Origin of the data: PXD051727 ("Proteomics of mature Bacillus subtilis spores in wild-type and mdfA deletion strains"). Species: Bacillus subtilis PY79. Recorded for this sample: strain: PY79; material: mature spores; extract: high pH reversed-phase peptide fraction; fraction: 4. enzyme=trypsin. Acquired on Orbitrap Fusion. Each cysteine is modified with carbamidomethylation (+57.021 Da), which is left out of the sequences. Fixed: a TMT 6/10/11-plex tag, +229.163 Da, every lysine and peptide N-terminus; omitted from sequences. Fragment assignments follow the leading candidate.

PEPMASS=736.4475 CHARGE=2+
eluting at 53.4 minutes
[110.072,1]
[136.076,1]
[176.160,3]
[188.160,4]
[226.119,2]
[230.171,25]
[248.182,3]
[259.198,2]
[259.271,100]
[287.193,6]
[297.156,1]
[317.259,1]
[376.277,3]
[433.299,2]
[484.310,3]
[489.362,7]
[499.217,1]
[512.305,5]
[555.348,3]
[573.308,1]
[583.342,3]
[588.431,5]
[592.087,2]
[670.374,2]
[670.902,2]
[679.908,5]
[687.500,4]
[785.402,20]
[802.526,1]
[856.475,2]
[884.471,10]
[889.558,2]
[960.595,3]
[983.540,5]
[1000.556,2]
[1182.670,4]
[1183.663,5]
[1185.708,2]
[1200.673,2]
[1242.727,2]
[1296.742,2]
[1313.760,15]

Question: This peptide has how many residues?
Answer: 10 amino acid residues.

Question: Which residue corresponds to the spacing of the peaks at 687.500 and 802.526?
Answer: The peaks are 115.026 apart, matching asparagine (N) with deamidation with residue mass 115.027.

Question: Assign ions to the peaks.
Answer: 489.362 y2, 588.431 y3, 687.500 y4, 802.526 y5, 889.558 y6, 960.595 y7, 1185.708 y9, 287.193 b1, 512.305 b3, 583.342 b4, 670.374 b5, 785.402 b6, 884.471 b7, 983.540 b8, 670.902 b9++, 259.198 a1, 484.310 a3, 555.348 a4, 856.475 a7, 297.156 PQA internal, 499.217 PQASN[Deamidated] internal, 230.171 cleaved tag

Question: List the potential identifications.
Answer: {"GPQASN[Deamidated]VVKL": 0.99}